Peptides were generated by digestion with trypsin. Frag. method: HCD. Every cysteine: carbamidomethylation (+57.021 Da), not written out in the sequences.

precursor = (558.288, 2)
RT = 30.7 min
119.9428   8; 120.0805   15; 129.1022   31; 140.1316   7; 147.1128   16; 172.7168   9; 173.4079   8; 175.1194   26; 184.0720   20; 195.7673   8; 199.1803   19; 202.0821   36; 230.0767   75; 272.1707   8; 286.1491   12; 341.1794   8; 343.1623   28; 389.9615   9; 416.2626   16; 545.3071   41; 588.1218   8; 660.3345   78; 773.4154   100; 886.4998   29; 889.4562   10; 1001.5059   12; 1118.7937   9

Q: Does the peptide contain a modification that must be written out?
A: The answer is no.

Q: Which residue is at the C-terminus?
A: Arginine, i.e. R.

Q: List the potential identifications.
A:
  NDIIDELQR [near certain, 99%]

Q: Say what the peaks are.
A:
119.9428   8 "n/a"; 120.0805   15 "n/a"; 129.1022   31 "n/a"; 140.1316   7 "n/a"; 147.1128   16 "n/a"; 172.7168   9 "n/a"; 173.4079   8 "n/a"; 175.1194   26 "y1+"; 184.0720   20 "n/a"; 195.7673   8 "n/a"; 199.1803   19 "n/a"; 202.0821   36 "a2+"; 230.0767   75 "b2+"; 272.1707   8 "n/a"; 286.1491   12 "y2-NH3+"; 341.1794   8 "n/a"; 343.1623   28 "b3+"; 389.9615   9 "n/a"; 416.2626   16 "y3+"; 545.3071   41 "y4+"; 588.1218   8 "n/a"; 660.3345   78 "y5+"; 773.4154   100 "y6+"; 886.4998   29 "y7+"; 889.4562   10 "n/a"; 1001.5059   12 "n/a"; 1118.7937   9 "n/a"

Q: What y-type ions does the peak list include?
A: y1, y3, y4, y5, y6 and y7.

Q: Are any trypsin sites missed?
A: There are none.